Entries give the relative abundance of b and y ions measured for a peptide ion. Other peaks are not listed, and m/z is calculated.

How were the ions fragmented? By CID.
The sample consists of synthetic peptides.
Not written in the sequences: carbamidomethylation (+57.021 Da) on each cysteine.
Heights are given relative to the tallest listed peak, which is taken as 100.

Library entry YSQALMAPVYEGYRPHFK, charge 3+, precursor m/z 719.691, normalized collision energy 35
216.124|1% = y(3)++;
251.103|2% = b(2);
294.181|1% = y(2);
379.161|3% = b(3);
424.232|1% = y(6)++;
431.240|1% = y(3);
450.198|7% = b(4);
517.264|1% = y(8)++;
528.293|3% = y(4);
563.282|13% = b(5);
598.796|3% = y(9)++;
648.330|2% = y(10)++;
684.394|4% = y(5);
694.323|10% = b(6);
696.857|32% = y(11)++;
732.375|50% = y(12)++;
765.360|4% = b(7);
797.895|100% = y(13)++;
815.390|1% = b(14)++;
847.457|1% = y(6);
854.437|57% = y(14)++;
862.413|1% = b(8);
889.956|51% = y(15)++;
904.479|1% = y(7);
932.446|1% = b(16)++;
953.985|15% = y(16)++;
961.481|1% = b(9);
997.501|8% = y(17)++;
1033.521|1% = y(8);
1124.544|1% = b(10);
1196.585|1% = y(9);
1310.609|1% = b(12);
1392.706|1% = y(11)

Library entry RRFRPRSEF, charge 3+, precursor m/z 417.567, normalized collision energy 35
157.108|6% = b(2)++;
166.086|17% = y(1);
230.643|5% = b(3)++;
295.129|2% = y(2);
308.693|39% = b(4)++;
318.161|7% = y(5)++;
357.220|100% = b(5)++;
382.161|17% = y(3);
396.212|84% = y(6)++;
435.270|19% = b(6)++;
460.278|3% = b(3);
469.746|39% = y(7)++;
478.786|7% = b(7)++;
538.262|3% = y(4);
547.796|25% = y(8)++;
635.315|28% = y(5);
938.484|1% = y(7)

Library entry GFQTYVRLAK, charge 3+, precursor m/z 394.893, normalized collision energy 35
147.113|1% = y(1);
166.121|1% = y(3)++;
205.097|12% = b(2);
218.150|1% = y(2);
244.171|1% = y(4)++;
293.705|1% = y(5)++;
331.234|1% = y(3);
333.156|2% = b(3);
375.237|2% = y(6)++;
425.761|23% = y(7)++;
434.203|1% = b(4);
483.264|1% = b(8)++;
487.335|1% = y(4);
489.790|100% = y(8)++;
518.782|1% = b(9)++;
563.324|1% = y(9)++;
586.404|1% = y(5);
597.267|1% = b(5);
696.335|1% = b(6);
749.467|1% = y(6);
850.515|1% = y(7);
852.436|1% = b(7);
965.520|1% = b(8)